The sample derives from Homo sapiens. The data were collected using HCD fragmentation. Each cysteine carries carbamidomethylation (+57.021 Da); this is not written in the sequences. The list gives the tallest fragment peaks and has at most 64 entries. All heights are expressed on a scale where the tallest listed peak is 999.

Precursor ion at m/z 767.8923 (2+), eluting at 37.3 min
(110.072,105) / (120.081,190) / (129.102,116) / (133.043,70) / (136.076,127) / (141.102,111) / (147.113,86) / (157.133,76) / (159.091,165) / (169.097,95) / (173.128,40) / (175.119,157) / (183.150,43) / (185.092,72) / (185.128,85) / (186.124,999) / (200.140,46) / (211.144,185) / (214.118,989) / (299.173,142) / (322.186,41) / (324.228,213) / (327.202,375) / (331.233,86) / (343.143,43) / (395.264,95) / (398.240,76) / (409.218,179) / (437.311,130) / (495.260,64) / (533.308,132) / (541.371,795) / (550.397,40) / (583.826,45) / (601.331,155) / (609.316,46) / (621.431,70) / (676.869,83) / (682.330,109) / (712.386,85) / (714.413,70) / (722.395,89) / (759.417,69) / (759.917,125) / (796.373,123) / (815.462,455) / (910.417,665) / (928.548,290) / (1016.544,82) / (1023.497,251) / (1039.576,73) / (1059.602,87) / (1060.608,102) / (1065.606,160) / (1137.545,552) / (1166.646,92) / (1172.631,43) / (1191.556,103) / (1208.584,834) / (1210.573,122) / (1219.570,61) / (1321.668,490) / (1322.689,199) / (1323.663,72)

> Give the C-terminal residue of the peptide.
Arginine (R)

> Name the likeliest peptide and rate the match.
NVIANINNCLSFR (very high)

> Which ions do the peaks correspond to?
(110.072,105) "n/a" / (120.081,190) "Imm-F" / (129.102,116) "n/a" / (133.043,70) "Imm-C(cam)" / (136.076,127) "n/a" / (141.102,111) "n/a" / (147.113,86) "n/a" / (157.133,76) "internal IA-CO" / (159.091,165) "n/a" / (169.097,95) "n/a" / (173.128,40) "n/a" / (175.119,157) "y1" / (183.150,43) "n/a" / (185.092,72) "n/a" / (185.128,85) "internal IA" / (186.124,999) "a2" / (200.140,46) "n/a" / (211.144,185) "n/a" / (214.118,989) "b2" / (299.173,142) "internal IAN" / (322.186,41) "y2" / (324.228,213) "n/a" / (327.202,375) "b3" / (331.233,86) "n/a" / (343.143,43) "n/a" / (395.264,95) "n/a" / (398.240,76) "b4" / (409.218,179) "y3" / (437.311,130) "n/a" / (495.260,64) "b5-NH3" / (533.308,132) "n/a" / (541.371,795) "n/a" / (550.397,40) "n/a" / (583.826,45) "n/a" / (601.331,155) "n/a" / (609.316,46) "n/a" / (621.431,70) "n/a" / (676.869,83) "n/a" / (682.330,109) "y5" / (712.386,85) "n/a" / (714.413,70) "n/a" / (722.395,89) "n/a" / (759.417,69) "n/a" / (759.917,125) "n/a" / (796.373,123) "y6" / (815.462,455) "n/a" / (910.417,665) "y7" / (928.548,290) "n/a" / (1016.544,82) "n/a" / (1023.497,251) "y8" / (1039.576,73) "n/a" / (1059.602,87) "n/a" / (1060.608,102) "n/a" / (1065.606,160) "n/a" / (1137.545,552) "y9" / (1166.646,92) "n/a" / (1172.631,43) "n/a" / (1191.556,103) "y10-NH3" / (1208.584,834) "y10" / (1210.573,122) "n/a" / (1219.570,61) "n/a" / (1321.668,490) "y11" / (1322.689,199) "n/a" / (1323.663,72) "n/a"

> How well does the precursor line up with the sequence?
The calculated value is m/z 767.8934, and the resulting error is -1.4 ppm.

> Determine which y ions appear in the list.
y1, y2, y3, y5, y6, y7, y8, y9, y10 and y11.